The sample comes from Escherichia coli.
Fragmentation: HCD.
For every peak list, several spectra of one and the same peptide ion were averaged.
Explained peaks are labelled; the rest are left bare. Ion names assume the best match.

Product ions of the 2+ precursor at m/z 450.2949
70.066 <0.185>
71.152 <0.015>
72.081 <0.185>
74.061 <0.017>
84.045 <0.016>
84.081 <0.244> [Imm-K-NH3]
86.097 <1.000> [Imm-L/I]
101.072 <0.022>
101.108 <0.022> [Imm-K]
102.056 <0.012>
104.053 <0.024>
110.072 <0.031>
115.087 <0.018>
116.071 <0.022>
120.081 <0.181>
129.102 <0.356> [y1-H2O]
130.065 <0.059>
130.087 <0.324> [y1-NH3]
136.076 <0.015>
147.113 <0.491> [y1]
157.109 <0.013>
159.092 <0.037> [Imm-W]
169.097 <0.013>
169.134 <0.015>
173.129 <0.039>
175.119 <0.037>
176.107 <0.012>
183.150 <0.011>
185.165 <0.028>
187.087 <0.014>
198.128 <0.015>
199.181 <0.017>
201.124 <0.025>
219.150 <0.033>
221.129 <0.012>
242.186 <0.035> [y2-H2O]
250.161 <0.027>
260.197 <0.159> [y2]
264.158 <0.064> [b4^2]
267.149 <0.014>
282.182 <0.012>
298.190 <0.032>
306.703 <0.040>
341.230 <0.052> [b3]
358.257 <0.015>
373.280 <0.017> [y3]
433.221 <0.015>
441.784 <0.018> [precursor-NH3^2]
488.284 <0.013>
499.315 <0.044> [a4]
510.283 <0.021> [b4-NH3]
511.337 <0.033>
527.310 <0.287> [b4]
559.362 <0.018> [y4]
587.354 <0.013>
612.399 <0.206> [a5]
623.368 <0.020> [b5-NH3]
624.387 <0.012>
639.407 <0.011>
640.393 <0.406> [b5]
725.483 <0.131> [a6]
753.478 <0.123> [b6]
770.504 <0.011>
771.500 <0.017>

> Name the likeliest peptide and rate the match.
RALWLLK
Confidence: strong, 95%